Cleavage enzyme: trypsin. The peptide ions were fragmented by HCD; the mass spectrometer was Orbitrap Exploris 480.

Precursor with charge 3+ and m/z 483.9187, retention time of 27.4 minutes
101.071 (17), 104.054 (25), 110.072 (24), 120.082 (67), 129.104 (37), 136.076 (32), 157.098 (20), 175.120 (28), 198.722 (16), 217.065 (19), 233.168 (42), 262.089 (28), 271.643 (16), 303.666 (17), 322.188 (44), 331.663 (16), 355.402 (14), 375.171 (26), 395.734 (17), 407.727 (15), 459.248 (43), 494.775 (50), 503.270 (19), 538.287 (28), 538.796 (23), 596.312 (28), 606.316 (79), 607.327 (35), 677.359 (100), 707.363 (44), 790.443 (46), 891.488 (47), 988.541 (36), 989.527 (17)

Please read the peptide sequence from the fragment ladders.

The precursor's neutral mass is 1448.734 Da, given m/z 483.9187 and charge 3+.

y-ion ladder, read starting at the C-terminus, from H2O plus a proton (19.018):
y1 175.120: +156.102 = R
y2 322.188: +147.068 = F
y3 459.248: +137.060 = H
y4 606.316: +147.068 = F
y5 677.359: +71.043 = A
y6 790.443: +113.084 = L/I
y7 891.488: +101.045 = T
y8 988.541: +97.053 = P
Spacing between the final y ion and MH+: 461.20 = a gap of unknown composition

b series, reading in from the N-terminus, initial value a proton (1.007):
b2 262.089: +261.082 = a gap that fits M(+15.99) + N (order open)
b3 375.171: +113.082 = L/I

From b 375.171, y 988.541 and the neutral mass: 87.04 = S

Reading, N- to C-terminus: {261.082}LSPTLAFHFR (unresolved stretches are given as masses). Leu and Ile weigh the same, so both are written L.

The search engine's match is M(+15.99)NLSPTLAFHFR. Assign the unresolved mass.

261.082 Da is M(+15.99)N, whose residues add up to 261.078.
Calculated mass 1448.723 Da; observed 1448.734 Da.

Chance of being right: 99%
Interpreted peaks: 104.054: Imm-M | 110.072: Imm-H | 120.082: Imm-F | 175.120: y1 | 262.089: b2 | 303.666: y4 2+ | 322.188: y2 | 375.171: b3 | 459.248: y3 | 494.775: y8 2+ | 538.287: y9 2+ | 606.316: y4 | 677.359: y5 | 790.443: y6 | 891.488: y7 | 988.541: y8